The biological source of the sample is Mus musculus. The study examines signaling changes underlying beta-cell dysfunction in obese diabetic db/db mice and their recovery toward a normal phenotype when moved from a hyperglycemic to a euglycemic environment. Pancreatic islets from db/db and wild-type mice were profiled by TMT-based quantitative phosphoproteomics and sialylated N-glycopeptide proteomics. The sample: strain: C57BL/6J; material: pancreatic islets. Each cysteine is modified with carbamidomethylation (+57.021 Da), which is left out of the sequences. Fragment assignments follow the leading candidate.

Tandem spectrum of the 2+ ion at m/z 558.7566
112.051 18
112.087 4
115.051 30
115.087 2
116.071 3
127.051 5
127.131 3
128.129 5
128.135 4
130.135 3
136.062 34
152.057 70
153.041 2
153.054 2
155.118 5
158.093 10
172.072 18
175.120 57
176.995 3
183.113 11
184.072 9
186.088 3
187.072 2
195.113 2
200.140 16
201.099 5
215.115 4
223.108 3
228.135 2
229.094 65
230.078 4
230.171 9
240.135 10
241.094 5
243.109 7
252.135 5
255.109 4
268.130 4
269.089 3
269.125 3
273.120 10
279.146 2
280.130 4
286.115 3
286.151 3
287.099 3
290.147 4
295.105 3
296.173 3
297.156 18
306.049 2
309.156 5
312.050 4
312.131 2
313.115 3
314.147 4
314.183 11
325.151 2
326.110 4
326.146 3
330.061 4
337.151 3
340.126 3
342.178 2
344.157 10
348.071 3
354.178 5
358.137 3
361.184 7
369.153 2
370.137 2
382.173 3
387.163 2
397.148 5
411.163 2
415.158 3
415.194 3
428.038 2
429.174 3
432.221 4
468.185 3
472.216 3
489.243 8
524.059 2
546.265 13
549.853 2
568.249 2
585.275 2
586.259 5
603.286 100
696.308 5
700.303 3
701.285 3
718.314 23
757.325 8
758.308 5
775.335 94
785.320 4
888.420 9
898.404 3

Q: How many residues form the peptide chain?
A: Residues: 13.

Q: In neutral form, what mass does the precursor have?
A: Evaluating 2 × (m/z − 1.00728) gives 1115.499 Da.

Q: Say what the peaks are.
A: 175.120 -> y1 +R, 290.147 -> y2 +D, 361.184 -> y3 +A, 432.221 -> y4 +A, 489.243 -> y5 +G, 546.265 -> y6 +G, 603.286 -> y7 +G, 718.314 -> y8 +D, 775.335 -> y9 +G, 888.420 -> y10 +I, 115.051 -> b2 +GG, 229.094 -> b3 +N, 342.178 -> b4 +I, 158.093 -> y1-NH3, 273.120 -> y2-NH3, 344.157 -> y3-NH3, 415.194 -> y4-NH3, 472.216 -> y5-NH3, 585.275 -> y7-H2O, 586.259 -> y7-NH3, 700.303 -> y8-H2O, 701.285 -> y8-NH3, 757.325 -> y9-H2O, 758.308 -> y9-NH3, 325.151 -> b4-NH3, 382.173 -> b5-NH3, 201.099 -> a3, 314.183 -> a4, 172.072 -> int(GN), 186.088 -> int(GGA), 187.072 -> int(AD), 200.140 -> int(NI-CO), 228.135 -> int(NI), 230.078 -> int(GDG), 243.109 -> int(GGGA), 287.099 -> int(GDGG), 112.087 -> imm(R-NH3)

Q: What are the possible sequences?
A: GGNIGDGGGAADR [strong]; else IDIM[Oxidation]GEKS[Phospho]K [very weak]